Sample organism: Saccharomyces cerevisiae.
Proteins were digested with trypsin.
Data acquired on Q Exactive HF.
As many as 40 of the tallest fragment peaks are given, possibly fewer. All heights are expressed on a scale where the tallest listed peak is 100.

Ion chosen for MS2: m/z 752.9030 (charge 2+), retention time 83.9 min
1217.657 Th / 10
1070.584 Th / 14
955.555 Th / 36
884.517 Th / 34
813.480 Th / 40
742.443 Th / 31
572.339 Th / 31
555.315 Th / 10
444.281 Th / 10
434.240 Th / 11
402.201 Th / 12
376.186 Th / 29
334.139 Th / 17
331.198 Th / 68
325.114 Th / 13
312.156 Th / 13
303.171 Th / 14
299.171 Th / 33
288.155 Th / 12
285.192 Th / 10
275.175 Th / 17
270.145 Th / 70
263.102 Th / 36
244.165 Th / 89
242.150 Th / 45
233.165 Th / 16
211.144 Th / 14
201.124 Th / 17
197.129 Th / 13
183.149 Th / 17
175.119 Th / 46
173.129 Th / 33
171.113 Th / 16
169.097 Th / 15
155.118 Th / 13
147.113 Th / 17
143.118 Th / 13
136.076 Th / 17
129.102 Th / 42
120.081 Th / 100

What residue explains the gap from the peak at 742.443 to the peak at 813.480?
The gap is 71.037, which matches alanine (A), residue mass 71.037.

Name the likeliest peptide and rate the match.
SSIFDAAAGIQLSPK
Probability: 0.99

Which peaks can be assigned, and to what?
120.08 -> imm. F, 129.10 -> y1-H2O, 143.12 -> int. GI-CO, 147.11 -> y1, 171.11 -> int. GI, 173.13 -> int. SI-CO, 201.12 -> int. SI, 242.15 -> int. IQ, 244.17 -> y2, 263.10 -> int. FD, 270.15 -> b3-H2O, 288.16 -> b3, 299.17 -> int. GIQ, 331.20 -> y3, 334.14 -> int. FDA, 376.19 -> int. IFD, 444.28 -> y4, 555.32 -> y5-NH3, 572.34 -> y5, 742.44 -> y7, 813.48 -> y8, 884.52 -> y9, 955.56 -> y10, 1070.58 -> y11, 1217.66 -> y12

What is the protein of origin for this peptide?
Glyceraldehyde-3-phosphate dehydrogenase 2 (TDH2, P00358), residues 290 to 304.

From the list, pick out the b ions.
b3.